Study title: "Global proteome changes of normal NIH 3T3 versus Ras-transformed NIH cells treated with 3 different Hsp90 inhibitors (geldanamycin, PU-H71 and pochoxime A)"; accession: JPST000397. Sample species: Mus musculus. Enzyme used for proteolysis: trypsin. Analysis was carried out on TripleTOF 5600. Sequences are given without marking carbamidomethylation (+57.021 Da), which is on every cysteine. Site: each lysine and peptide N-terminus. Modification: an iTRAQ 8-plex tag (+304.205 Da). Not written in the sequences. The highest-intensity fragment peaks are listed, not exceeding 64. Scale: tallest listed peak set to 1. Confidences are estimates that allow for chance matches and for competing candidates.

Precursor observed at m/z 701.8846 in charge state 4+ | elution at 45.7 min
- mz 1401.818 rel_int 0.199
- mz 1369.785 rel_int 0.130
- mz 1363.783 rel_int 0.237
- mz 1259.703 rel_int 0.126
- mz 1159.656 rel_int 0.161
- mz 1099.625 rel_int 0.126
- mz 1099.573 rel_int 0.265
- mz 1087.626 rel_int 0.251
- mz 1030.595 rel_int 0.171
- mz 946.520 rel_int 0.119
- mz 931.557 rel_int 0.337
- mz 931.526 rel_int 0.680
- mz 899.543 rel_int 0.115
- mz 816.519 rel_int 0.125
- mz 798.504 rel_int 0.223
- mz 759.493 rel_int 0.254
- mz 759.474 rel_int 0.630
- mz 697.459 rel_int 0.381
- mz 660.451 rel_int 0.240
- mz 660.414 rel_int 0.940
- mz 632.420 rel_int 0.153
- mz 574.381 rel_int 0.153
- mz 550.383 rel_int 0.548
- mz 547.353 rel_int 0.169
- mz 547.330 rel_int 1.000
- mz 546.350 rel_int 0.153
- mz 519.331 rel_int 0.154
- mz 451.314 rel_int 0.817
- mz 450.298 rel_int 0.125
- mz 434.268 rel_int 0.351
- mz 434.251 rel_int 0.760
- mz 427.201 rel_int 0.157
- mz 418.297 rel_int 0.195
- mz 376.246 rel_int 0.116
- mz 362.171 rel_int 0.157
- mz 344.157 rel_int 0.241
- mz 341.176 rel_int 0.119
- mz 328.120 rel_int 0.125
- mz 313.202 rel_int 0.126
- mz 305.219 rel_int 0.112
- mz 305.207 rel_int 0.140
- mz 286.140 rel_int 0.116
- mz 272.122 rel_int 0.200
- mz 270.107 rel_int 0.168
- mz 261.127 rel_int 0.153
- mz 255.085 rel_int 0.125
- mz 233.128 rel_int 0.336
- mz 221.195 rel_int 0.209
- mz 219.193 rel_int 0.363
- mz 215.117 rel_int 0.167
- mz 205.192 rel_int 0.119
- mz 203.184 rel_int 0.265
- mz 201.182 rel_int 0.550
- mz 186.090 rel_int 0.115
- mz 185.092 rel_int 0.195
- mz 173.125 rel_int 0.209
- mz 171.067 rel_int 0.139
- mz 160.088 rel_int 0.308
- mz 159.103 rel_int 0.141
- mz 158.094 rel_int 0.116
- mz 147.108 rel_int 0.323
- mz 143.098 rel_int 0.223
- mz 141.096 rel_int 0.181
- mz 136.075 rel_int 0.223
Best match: EILVGDVGQTVDDPYTTFVK - 0.99
Error: -0.4 ppm
Cleavages seen: 14 of 19
Taxon: Mus musculus
Residues the ladder does not order: Q9-D13, P14-Y15
Peak annotations: 451.31 = y(1), 550.38 = y(2), 697.46 = y(3), 798.50 = y(4), 899.54 = y(5), 1159.66 = y(7), 434.25 = b(1), 547.33 = b(2), 660.41 = b(3), 759.49 = b(4), 816.52 = b(5), 931.53 = b(6), 1030.60 = b(7), 1087.63 = b(8), 519.33 = a(2), 632.42 = a(3), 272.12 = int(VGD), 344.16 = int(PYT-H2O), 362.17 = int(PYT), 136.08 = immonium Y